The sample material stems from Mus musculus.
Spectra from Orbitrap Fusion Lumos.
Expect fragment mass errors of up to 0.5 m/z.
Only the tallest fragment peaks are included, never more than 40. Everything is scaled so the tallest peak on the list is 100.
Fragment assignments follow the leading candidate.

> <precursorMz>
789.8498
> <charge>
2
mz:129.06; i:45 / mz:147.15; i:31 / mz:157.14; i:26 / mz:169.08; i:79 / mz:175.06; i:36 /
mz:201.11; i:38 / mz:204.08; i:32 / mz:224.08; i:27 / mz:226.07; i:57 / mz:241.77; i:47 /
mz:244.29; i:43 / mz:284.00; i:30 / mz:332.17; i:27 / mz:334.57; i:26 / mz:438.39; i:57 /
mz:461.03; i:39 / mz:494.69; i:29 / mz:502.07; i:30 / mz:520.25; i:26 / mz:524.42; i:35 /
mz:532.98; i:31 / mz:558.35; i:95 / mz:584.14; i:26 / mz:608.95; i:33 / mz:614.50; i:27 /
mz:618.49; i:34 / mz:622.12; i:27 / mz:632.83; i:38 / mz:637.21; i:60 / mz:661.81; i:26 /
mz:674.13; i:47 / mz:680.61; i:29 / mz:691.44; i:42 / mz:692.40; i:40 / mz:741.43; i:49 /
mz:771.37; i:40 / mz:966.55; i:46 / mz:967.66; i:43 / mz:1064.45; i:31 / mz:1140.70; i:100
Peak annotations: nothing assigned
Rank 1: unknown
Precursor neutral mass: 1577.685 Da